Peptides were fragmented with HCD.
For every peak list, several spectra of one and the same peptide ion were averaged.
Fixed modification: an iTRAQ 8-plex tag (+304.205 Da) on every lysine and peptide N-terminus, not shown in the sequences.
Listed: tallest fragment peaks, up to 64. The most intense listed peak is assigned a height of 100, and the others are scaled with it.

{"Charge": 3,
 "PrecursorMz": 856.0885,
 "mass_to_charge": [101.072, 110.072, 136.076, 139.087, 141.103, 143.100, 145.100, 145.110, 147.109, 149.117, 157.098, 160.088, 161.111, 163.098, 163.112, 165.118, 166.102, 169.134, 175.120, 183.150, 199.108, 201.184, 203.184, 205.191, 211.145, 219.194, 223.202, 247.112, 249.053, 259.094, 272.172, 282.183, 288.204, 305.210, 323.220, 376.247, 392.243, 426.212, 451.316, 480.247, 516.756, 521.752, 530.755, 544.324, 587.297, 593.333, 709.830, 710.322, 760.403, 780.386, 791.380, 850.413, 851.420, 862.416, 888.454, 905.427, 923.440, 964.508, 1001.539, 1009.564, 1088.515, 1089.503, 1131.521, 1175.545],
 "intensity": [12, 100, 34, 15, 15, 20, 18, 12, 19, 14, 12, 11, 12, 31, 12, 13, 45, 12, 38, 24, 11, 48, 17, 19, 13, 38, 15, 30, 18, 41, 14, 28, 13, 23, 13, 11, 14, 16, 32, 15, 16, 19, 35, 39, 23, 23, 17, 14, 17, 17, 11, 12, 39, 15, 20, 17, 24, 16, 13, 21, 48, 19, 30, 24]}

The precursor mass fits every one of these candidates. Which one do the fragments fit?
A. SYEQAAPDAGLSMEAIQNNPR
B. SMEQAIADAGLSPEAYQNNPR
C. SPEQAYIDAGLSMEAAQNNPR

Choice B (SMEQAIADAGLSPEAYQNNPR).

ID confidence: 99%
Explained peaks:
imm. Q	101.072
imm. Y	136.076
y1	175.120
y2	272.172
intact tag	305.210
b1	392.243
b4	780.386
y6	791.380
prec-NH3^3+	850.413
b5	851.420
y7	862.416
b6	964.508
y9	1088.515
y9 isotope	1089.503
y10	1175.545